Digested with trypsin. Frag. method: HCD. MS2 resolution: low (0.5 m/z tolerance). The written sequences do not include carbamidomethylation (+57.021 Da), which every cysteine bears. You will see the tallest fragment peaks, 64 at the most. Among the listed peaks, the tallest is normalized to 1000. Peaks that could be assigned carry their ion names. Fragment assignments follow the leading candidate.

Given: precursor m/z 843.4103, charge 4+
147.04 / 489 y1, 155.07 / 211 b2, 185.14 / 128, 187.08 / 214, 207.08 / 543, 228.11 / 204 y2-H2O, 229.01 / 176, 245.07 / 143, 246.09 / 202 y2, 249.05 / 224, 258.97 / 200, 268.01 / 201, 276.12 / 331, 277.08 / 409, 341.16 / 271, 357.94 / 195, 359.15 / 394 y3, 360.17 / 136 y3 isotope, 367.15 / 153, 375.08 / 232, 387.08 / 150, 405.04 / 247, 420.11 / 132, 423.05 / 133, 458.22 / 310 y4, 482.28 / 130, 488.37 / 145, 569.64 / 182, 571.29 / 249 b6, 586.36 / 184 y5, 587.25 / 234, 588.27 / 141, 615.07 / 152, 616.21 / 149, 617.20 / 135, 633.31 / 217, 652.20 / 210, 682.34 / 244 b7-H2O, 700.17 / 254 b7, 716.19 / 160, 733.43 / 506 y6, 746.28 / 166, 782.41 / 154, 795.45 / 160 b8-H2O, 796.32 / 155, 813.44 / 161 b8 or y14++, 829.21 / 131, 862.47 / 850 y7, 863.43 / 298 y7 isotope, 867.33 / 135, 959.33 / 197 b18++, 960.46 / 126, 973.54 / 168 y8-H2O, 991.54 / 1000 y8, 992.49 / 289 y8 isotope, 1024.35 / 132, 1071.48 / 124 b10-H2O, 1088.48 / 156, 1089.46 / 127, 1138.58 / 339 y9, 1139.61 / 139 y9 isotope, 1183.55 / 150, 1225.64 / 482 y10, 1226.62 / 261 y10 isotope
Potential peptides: {"GPSTLDELFEELDKNGDGEVSFEEFQVLVK": "secure"}
Molecular formula: C150H228N34O54 | Cleavages seen: 14 of 29 | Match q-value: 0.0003